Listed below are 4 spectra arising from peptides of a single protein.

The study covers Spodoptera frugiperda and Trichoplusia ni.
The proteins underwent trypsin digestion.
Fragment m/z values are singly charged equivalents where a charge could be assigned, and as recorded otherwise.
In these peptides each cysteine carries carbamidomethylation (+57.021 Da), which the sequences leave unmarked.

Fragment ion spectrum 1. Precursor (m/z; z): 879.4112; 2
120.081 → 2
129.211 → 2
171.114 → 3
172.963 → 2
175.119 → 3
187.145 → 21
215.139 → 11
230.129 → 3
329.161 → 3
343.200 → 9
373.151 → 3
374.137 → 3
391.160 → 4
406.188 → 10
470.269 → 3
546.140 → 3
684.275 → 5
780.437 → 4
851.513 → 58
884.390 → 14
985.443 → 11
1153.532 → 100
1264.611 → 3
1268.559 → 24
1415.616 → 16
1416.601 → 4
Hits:
1) TIQFDPATTVYDACR (confident, 99%)
Peak identities:
* 120.081 = F immonium
* 175.119 = y1
* 187.145 = a2
* 215.139 = b2
* 343.200 = b3
* 391.160 = int QFD
* 406.188 = y3
* 684.275 = y5
* 884.390 = y7
* 985.443 = y8
* 1153.532 = y10
* 1268.559 = y11
* 1415.616 = y12

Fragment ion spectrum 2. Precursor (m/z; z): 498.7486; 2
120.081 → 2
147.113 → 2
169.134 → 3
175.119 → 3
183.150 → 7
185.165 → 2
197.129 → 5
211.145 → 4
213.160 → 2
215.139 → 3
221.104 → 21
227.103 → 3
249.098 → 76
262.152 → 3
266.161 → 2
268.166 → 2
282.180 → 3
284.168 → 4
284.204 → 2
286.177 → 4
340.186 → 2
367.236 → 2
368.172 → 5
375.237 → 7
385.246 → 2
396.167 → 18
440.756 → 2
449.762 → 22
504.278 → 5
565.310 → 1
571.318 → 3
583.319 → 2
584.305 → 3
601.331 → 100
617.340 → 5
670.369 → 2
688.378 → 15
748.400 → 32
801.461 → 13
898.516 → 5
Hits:
1) [-17.0265]-QHFPELSR (confident, 99%)
Peak identities:
* 120.081 = F immonium
* 175.119 = y1
* 221.104 = a2
* 227.103 = int PE
* 249.098 = b2
* 262.152 = y2
* 340.186 = int PEL
* 375.237 = y3
* 396.167 = b3
* 504.278 = y4
* 583.319 = y5-H2O
* 584.305 = y5-NH3
* 601.331 = y5
* 748.400 = y6

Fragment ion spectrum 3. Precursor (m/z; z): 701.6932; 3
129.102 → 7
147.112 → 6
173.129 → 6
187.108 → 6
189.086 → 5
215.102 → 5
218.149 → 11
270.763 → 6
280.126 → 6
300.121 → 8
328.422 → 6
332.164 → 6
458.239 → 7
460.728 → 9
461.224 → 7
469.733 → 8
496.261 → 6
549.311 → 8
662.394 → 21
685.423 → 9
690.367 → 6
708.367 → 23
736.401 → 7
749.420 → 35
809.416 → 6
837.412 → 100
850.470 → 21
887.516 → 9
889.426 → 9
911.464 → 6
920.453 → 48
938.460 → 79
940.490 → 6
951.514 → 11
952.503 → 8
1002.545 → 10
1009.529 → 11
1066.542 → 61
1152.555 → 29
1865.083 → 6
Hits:
1) RYLTSSETVDTTSIM[+15.9949]AIAK (confident, 99%)
Peak identities:
* 129.102 = y1-H2O
* 147.112 = y1
* 187.108 = int VD-CO
* 189.086 = int TS
* 215.102 = int VD
* 218.149 = y2
* 332.164 = int IM[+15.9949]A
* 460.728 = b8-H2O++
* 461.224 = b8-NH3++
* 469.733 = b8++
* 549.311 = y5
* 662.394 = y6
* 685.423 = y7-CH4SO
* 690.367 = b6-H2O
* 708.367 = b6
* 749.420 = y7
* 809.416 = a7
* 837.412 = b7
* 850.470 = y8
* 887.516 = y9-CH4SO
* 920.453 = b8-H2O
* 938.460 = b8
* 951.514 = y9
* 1002.545 = y10-CH4SO
* 1066.542 = y10
* 1152.555 = b10

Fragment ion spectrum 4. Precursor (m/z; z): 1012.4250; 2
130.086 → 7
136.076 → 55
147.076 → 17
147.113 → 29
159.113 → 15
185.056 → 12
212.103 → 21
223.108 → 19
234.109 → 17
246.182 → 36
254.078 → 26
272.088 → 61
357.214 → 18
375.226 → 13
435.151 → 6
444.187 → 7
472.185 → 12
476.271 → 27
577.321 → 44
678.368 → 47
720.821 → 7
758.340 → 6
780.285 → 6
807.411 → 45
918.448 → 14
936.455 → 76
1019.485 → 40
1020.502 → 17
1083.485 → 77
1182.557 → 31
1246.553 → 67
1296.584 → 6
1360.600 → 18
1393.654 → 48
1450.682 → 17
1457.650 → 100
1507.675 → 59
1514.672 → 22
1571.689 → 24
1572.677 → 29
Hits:
1) DSSYGGPNYM[+15.9949]EETTTEVK (confident, 99%)
Peak identities:
* 130.086 = y1-NH3
* 136.076 = Y immonium
* 147.113 = y1
* 185.056 = b2-H2O
* 212.103 = int PN
* 246.182 = y2
* 272.088 = b3-H2O
* 357.214 = y3-H2O
* 375.226 = y3
* 435.151 = b4-H2O
* 476.271 = y4
* 577.321 = y5
* 678.368 = y6
* 720.821 = y12-NH3++
* 780.285 = int PNYM[+15.9949]EE
* 807.411 = y7
* 918.448 = y8-H2O
* 936.455 = y8
* 1019.485 = y9-CH4SO
* 1083.485 = y9
* 1182.557 = y10-CH4SO
* 1246.553 = y10
* 1360.600 = y11
* 1393.654 = y12-CH4SO
* 1450.682 = y13-CH4SO
* 1457.650 = y12
* 1514.672 = y13
* 1571.689 = y14

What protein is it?
Talin-1 isoform X1 (LOC113499982, A0A7E5W6Y1, Trichoplusia ni).